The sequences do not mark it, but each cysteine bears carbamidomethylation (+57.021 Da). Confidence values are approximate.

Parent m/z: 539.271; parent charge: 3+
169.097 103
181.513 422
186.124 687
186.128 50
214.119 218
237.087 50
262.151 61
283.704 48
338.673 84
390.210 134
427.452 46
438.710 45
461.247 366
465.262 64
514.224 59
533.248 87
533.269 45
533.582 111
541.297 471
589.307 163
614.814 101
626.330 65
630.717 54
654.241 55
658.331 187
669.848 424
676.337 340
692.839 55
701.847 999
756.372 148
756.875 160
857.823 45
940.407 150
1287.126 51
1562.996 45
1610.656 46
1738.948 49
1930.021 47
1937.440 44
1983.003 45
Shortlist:
1. NVSSM(+15.99)PAAGRPSGAAAR, 90%
Calculated mass: 1614.7896 Da
Share of listed intensity explained: 52%
Bonds covered: 4 of 16
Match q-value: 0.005
Protein: Uncharacterized protein (CHLRE_01g030400v5, A0A2K3E6T8)
Residues: 196-212
Measured neutral mass: 1614.791 Da
Fragment ions: 169.097 is internal PA; 186.124 is a2; 214.119 is b2; 533.269 is p-H2O 3+; 541.297 is y12 2+; 614.814 is y13 2+; 626.330 is y14-CH4SO 2+; 658.331 is y14 2+; 669.848 is y15-CH4SO 2+; 692.839 is y15-H2O 2+; 701.847 is y15 2+

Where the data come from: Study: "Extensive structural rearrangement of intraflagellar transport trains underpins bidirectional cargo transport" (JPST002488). The biological source of the sample is Chlamydomonas reinhardtii. Experimental condition: strain: CC-4422 (dhc1b-3, mt+); genotype: dhc1b-3 temperature-sensitive dynein-2 heavy chain mutant; material: cilia; treatment: 34 °C for 10 hours, in situ DSSO cross-linking; medium: Tris-acetate-phosphate (TAP); extract: DSSO cross-linked peptides, size exclusion chromatography fraction; fraction: SEC B12. The proteins underwent trypsin digestion. Source instrument: Orbitrap Eclipse.